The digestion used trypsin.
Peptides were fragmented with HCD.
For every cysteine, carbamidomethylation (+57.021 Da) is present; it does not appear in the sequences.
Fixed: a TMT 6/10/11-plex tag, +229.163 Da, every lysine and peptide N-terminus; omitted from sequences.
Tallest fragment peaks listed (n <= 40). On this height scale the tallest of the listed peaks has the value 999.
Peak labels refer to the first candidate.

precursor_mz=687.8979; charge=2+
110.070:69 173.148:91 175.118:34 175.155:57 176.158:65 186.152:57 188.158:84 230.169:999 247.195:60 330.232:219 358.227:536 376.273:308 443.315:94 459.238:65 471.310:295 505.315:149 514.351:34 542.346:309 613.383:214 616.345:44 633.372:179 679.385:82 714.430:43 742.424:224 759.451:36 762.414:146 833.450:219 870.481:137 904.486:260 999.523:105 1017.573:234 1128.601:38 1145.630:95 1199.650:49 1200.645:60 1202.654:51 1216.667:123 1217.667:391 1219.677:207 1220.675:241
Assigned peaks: 230.169 (tag ion); 358.227 (b1); 542.346 (b3); 376.273 (y1); 471.310 (b2); 904.486 (y6); 1017.573 (y7); 742.424 (b5); 833.450 (y5); 330.232 (a1); 613.383 (b4); 633.372 (y3); 505.315 (y2); 762.414 (y4); 870.481 (b6); 999.523 (b7); 443.315 (a2); 679.385 (parent-NH3++); 616.345 (y3-NH3); 714.430 (a5); 514.351 (a3)
Peptide call: QLAAEQEK, confident
Modifications: only the fixed ones
Backbone bonds with an ion: 7 of 7
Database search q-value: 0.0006